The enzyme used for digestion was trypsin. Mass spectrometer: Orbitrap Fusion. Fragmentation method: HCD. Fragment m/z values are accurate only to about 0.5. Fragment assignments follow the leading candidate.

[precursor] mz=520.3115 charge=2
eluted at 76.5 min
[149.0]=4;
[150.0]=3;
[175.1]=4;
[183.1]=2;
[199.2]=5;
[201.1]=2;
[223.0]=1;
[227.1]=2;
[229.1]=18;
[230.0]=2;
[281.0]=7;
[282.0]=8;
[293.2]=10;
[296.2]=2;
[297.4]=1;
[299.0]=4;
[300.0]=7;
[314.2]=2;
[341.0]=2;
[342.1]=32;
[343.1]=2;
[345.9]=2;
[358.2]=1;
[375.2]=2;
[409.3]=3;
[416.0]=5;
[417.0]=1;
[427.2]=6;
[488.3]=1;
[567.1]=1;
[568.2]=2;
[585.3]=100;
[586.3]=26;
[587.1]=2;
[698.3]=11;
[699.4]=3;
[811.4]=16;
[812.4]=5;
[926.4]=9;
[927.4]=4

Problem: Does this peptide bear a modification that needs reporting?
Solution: No, none to report.

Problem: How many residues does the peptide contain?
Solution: 9 residues in total.

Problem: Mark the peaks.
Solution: 175.1 y1 +R | 375.2 y3 +AE | 585.3 y5 +PL | 293.2 y5++ | 698.3 y6 +I | 811.4 y7 +L | 926.4 y8 +D | 229.1 b2 +ID | 342.1 b3 +L | 568.2 y5-NH3 | 201.1 a2 | 427.2 a4 | 586.3 y5 13C | 699.4 y6 13C | 812.4 y7 13C | 927.4 y8 13C

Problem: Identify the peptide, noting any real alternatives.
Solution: IDLIPLAER [very strong, 99%]